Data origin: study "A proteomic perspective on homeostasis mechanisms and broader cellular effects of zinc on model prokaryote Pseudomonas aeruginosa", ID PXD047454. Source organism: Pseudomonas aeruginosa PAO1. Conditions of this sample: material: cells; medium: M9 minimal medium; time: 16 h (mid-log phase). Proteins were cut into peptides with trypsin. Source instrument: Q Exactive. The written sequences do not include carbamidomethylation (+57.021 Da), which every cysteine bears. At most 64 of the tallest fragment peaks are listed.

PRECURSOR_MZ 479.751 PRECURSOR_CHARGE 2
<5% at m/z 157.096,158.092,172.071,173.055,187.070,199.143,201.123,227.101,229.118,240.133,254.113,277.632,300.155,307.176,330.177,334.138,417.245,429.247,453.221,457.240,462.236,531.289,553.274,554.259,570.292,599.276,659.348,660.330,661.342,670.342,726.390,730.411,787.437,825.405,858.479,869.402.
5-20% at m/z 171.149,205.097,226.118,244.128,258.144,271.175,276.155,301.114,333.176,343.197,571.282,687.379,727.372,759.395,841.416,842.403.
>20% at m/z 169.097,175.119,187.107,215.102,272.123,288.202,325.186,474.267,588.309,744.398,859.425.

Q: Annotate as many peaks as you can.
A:
m/z 157.10: internal GV
m/z 158.09: y1-17
m/z 172.07: internal NG
m/z 173.06: internal DG
m/z 175.12: y1
m/z 187.07: internal GE
m/z 187.11: a2
m/z 215.10: b2
m/z 244.13: a3
m/z 254.11: b3-18
m/z 271.18: y2-17
m/z 272.12: b3
m/z 288.20: y2
m/z 300.16: internal GEL
m/z 301.11: internal NGE
m/z 417.25: y3
m/z 457.24: y4-17
m/z 474.27: y4
m/z 571.28: y5-17
m/z 588.31: y5
m/z 687.38: y6
m/z 726.39: y7-18
m/z 727.37: y7-17
m/z 744.40: y7
m/z 841.42: y8-18
m/z 842.40: y8-17
m/z 859.43: y8

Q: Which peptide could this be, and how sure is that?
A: VDGVNGELR
Reliability: 0.99
Other contenders: none in contention

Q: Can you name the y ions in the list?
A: y1, y2, y3, y4, y5, y6, y7 and y8.